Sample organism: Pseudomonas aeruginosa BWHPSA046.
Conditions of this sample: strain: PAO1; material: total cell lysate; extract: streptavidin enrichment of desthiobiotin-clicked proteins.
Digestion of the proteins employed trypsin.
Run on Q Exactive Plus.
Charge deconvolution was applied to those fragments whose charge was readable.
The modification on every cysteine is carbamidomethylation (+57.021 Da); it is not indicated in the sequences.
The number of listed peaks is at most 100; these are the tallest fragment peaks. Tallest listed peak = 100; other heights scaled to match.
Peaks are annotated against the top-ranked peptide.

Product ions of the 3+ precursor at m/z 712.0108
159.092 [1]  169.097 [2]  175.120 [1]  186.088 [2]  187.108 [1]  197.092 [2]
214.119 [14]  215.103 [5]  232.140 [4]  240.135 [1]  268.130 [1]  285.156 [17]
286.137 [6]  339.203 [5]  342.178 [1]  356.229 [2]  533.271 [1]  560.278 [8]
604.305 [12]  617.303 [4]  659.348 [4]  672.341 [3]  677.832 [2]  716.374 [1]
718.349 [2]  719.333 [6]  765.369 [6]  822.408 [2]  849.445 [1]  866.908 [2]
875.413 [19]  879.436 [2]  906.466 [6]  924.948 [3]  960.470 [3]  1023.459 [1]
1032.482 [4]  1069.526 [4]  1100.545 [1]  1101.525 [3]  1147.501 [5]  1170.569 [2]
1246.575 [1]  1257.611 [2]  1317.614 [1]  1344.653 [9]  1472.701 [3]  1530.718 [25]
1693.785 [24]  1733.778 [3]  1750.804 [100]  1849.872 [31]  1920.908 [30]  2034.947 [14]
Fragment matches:
175.120	y1 +R
232.140	y2 +G
533.271	y5 +TAE
604.305	y6 +A
718.349	y7 +N
1100.545	y11
672.341	y13^2 +SR
1472.701	y14 +E
765.369	y15^2 +G
875.413	y17^2 +GY
924.948	y18^2 +V
960.470	y19^2 +A
2034.947	y20 +N(deam)
215.103	b2 +VN(deam)
286.137	b3 +A
1530.718	b15
866.908	y17-NH3^2
197.092	b2-H2O
268.130	b3-H2O
187.108	a2
Call: VN(deam)AVGYGESRPVADNATAEGR, highly likely; VNAVGYGESRPVADNATAEGR via the M+1 peak, less likely
Mods: deamidation on N2
Elemental formula: C88H140N28O34
Calculated monoisotopic mass: 2133.0087 Da
From protein: Outer membrane porin F (oprF, P13794)
Residues: 315-335
Species: Pseudomonas aeruginosa
Order not fixed by the main ion series: G5-Y6, S9-R10, P11-D14, T17-E19